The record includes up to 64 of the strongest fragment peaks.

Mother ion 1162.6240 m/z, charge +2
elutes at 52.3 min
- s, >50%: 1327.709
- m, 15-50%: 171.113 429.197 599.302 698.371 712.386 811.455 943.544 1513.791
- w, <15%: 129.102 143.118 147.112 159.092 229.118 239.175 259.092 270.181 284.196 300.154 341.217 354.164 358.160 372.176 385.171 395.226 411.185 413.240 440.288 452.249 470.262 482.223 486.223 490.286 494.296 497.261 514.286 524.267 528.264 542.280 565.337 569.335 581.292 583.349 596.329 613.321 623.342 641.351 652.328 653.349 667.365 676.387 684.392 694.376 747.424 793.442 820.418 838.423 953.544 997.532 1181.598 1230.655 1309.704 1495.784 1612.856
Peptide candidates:
* AVEQ(deam)LGLVWPGTEPVASVTLEK: 99%
Modified residues: deamidation on Q4
Calculated monoisotopic mass: 2323.2311 Da
Precursor mass error: +1.0 ppm
Intensity explained: 77%
Bonds covered: 14 of 21
Source protein: Uncharacterized protein (PCOR1329_LOCUS48019, A0ABN9UFK2)
Precursor neutral mass: 2323.233 Da
Peak labels:
- 147.112: y1
- 490.286: y4
- 676.387: y6
- 747.424: y7
- 943.544: y9
- 1230.655: y12
- 1327.709: y13
- 1513.791: y14
- 1612.856: y15
- 171.113: b2
- 300.154: b3
- 429.197: b4
- 542.280: b5
- 599.302: b6
- 712.386: b7
- 811.455: b8
- 997.532: b9
- 129.102: y1-18
- 1309.704: y13-18
- 1495.784: y14-18
- 411.185: b4-18
- 524.267: b5-18
- 581.292: b6-18
- 694.376: b7-18
- 793.442: b8-18
- 143.118: a2
- 514.286: a5
- 684.392: a7
- 229.118: internal VE
- 259.092: internal EQ(deam)
- 270.181: internal GLV
- 284.196: internal LGL
- 354.164: internal EQ(deam)L-18
- 358.160: internal VEQ(deam)
- 372.176: internal EQ(deam)L
- 385.171: internal PGTE
- 413.240: internal Q(deam)LGL
- 482.223: internal PGTEP
- 159.092: imm. W

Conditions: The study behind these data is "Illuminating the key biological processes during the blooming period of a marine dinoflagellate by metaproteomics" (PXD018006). Species of origin: Prorocentrum donghaiense. Metaproteomic comparison of field-collected cells of the bloom-forming marine dinoflagellate Prorocentrum donghaiense at non-bloom, mid-bloom and late-bloom stages, asking how high biomass growth is sustained under low CO2 and inorganic nutrients. The deposited runs appear to be high-pH fractions of peptide samples. The protease here was trypsin. Fragmentation by HCD; spectra measured on Q Exactive HF.